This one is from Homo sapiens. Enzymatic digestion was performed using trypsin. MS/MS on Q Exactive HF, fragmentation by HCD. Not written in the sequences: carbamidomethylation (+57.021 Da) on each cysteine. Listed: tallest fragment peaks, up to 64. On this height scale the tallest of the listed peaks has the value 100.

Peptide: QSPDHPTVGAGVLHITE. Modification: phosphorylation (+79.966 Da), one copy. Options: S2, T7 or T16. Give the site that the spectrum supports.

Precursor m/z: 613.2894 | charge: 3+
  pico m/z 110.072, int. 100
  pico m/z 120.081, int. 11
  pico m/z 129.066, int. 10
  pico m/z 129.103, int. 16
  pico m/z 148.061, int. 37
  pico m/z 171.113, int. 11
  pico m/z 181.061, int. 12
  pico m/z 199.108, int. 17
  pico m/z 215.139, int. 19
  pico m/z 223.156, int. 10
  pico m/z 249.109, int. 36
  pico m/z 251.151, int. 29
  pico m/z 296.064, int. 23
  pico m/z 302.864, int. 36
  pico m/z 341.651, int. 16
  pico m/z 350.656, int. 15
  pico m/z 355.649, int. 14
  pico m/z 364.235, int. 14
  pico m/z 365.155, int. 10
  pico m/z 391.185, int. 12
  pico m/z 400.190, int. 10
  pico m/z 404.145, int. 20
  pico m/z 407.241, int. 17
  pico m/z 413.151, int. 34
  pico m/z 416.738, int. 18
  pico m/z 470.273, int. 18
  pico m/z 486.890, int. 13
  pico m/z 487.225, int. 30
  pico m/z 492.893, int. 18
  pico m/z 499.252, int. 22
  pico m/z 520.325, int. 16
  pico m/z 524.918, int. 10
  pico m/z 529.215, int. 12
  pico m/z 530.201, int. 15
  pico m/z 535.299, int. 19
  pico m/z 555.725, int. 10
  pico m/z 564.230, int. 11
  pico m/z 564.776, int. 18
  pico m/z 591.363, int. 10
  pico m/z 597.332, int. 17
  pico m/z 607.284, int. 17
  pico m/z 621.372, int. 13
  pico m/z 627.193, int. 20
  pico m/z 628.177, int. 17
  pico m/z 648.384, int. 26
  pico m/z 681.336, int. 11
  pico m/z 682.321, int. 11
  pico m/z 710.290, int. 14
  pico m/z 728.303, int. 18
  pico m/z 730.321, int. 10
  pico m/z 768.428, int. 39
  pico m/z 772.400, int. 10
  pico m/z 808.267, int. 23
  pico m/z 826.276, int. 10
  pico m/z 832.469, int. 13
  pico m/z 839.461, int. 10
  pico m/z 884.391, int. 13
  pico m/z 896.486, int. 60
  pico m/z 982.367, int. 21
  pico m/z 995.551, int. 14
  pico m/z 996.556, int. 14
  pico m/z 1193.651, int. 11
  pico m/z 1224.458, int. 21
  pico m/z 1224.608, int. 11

S2 is the modified position, so the peptide reads QS(+79.97)PDHPTVGAGVLHITE. Looking at b2+ at 296.064, y12++ at 597.332 and y12+ at 1193.651, the match is with S2, not with T7. When tested against y2+ at 249.109, y7+ at 768.428 and y9+ at 896.486, the placement at S2 holds and the placement at T16 does not.

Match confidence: 0.99
Fragment assignments: immonium H 110.072, internal GA 129.066, y1+ 148.061, internal PT-CO 171.113, internal PT 199.108, internal IT 215.139, internal LH-CO 223.156, y2+ 249.109, internal LH 251.151, b2+ 296.064, internal LHI 364.235, internal GVLH 407.241, b7-H2O++ 413.151, y4+ 499.252, b11++ 564.230, b12-H3PO4++ 564.776, y12++ 597.332, p-H2O+++ 607.284, b5-H2O+ 627.193, b5-NH3+ 628.177, b14-NH3++ 730.321, y7+ 768.428, b7-NH3+ 826.276, y8+ 839.461, y9+ 896.486, b9-NH3+ 982.367, y10+ 995.551, y10+ iso1 996.556, y12+ 1193.651